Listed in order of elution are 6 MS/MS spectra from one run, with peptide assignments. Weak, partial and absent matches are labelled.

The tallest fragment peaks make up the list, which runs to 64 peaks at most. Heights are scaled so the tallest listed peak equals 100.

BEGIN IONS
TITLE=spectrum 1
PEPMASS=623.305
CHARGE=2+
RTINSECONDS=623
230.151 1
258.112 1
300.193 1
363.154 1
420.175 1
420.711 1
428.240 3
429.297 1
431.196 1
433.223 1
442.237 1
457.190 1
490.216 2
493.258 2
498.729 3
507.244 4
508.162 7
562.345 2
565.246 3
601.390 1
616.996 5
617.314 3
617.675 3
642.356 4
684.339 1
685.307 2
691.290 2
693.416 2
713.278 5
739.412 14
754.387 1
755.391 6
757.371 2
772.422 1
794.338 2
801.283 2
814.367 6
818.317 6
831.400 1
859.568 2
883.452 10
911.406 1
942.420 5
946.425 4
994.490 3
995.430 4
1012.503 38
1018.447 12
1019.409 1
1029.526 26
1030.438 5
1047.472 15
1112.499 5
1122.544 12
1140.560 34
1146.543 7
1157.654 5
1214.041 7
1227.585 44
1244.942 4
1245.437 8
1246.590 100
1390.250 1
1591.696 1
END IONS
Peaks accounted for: 363.154: y3 +EQS, 818.317: y7, 946.425: y8 +K, 1047.472: y9 +T, 1146.543: y10 +V, 300.193: b3 +VVT, 755.391: b7, 883.452: b8 +Q, 442.237: b8++, 1012.503: b9 +E, 1140.560: b10 +Q, 801.283: y7-NH3, 1030.438: y9-NH3, 565.246: y10-NH3++, 433.223: b8-H2O++, 994.490: b9-H2O, 1122.544: b10-H2O, 713.278: internal PDDQEQ
Proposed sequence: VVTKPDDQEQS
P(correct): 99%
Residues the ladder does not order: P5-D7

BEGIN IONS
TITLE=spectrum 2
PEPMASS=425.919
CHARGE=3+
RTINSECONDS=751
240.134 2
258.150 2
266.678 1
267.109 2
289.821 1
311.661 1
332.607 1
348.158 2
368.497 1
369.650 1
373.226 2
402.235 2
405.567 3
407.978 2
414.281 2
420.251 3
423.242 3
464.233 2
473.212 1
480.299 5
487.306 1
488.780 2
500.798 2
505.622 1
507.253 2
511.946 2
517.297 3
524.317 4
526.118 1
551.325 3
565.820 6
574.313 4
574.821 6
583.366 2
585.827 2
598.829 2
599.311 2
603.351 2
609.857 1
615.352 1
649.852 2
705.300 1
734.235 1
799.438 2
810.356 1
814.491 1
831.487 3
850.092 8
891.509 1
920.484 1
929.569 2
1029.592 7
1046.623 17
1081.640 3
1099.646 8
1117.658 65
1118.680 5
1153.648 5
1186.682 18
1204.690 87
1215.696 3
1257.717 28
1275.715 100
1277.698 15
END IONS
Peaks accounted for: 266.678: y4++, 831.487: y7 +GLE, 480.299: y8++ +K, 1046.623: y9 +S, 1117.658: y10 +A, 373.226: y10+++, 1204.690: y11 +S, 402.235: y11+++, 615.352: b7, 500.798: b10++ +EKK, 258.150: y2-H2O, 1029.592: y9-NH3, 1099.646: y10-H2O, 1186.682: y11-H2O, 1275.715: p, 1118.680: y10 isotope
Proposed sequence: ASASKGLEKKEK
P(correct): 80%

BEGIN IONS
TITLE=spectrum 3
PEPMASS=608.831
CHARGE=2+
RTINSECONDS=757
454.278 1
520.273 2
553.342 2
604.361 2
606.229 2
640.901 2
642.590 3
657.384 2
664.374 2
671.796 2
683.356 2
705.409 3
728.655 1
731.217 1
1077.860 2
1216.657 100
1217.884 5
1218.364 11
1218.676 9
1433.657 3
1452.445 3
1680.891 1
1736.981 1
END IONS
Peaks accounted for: none
Proposed sequence: not identified

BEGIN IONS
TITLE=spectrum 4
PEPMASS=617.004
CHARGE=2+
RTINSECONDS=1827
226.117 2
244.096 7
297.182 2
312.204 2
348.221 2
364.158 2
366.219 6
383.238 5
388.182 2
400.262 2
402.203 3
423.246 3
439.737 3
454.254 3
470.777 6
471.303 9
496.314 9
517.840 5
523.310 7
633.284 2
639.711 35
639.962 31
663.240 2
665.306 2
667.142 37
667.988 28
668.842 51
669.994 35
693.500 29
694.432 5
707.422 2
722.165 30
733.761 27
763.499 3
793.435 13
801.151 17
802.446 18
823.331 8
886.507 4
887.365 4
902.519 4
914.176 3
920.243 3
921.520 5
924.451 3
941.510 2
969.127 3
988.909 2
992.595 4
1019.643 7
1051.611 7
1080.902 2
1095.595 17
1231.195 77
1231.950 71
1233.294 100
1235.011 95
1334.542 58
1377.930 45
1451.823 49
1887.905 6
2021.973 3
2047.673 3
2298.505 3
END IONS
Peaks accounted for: none
Proposed sequence: no confident match

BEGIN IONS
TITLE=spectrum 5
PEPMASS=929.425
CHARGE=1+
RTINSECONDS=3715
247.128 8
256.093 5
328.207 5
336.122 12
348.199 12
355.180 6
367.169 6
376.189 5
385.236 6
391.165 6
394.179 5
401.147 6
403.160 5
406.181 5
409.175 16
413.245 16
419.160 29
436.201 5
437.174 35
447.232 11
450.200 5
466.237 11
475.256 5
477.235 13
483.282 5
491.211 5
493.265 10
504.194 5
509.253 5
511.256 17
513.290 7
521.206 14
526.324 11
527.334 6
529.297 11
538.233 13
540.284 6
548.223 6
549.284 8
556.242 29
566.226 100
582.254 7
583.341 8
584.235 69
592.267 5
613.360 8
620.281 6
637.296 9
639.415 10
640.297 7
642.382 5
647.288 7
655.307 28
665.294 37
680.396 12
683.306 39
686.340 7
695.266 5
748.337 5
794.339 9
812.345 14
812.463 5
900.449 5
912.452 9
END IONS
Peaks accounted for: 247.128: y2 +EV, 493.265: y4 +FV, 336.122: b3 +DGY, 437.174: b4 +T, 584.235: b5 +F, 683.306: b6 +V, 812.345: b7 +E, 475.256: y4-H2O, 419.160: b4-H2O, 566.226: b5-H2O, 665.294: b6-H2O, 794.339: b7-H2O, 409.175: a4, 556.242: a5, 655.307: a6, 376.189: internal FVE, 477.235: internal TFVE, 511.256: internal YTFV
Proposed sequence: DGYTFVEV
P(correct): 95%
Residues the ladder does not order: D1-Y3

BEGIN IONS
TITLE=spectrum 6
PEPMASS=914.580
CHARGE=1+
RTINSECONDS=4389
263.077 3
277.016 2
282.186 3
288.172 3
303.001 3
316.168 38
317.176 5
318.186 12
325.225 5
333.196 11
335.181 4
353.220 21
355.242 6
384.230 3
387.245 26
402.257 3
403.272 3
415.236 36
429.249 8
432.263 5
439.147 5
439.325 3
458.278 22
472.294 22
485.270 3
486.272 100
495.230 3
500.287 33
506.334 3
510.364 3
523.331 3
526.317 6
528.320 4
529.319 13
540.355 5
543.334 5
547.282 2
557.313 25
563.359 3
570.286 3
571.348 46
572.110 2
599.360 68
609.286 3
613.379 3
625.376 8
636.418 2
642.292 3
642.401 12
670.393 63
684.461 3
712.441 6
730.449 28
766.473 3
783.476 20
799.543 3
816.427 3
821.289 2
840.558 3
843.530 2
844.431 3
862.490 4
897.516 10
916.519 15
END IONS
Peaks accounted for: 730.449: y7, 843.530: y8 +L, 316.168: b3 +ALM, 429.249: b4 +L, 599.360: b6 +LG, 670.393: b7 +A, 783.476: b8 +L, 288.172: a3, 642.401: a7, 415.236: internal MLLG, 317.176: b3 isotope
Proposed sequence: ALMLLGALL
P(correct): 45%
Lower-ranked matches: ALPAFVALL (confidence 35%); ALMLQLLI (confidence 10%)

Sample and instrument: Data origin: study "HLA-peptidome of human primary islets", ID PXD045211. The sample is from Homo sapiens. Sample details: material: pancreatic islets; clinical group: non-diabetic donor; treatment: none (untreated); extract: HLA class I-bound peptides (W6/32 immunoprecipitation). There was no protease digestion in this experiment. Spectrometer: timsTOF SCP.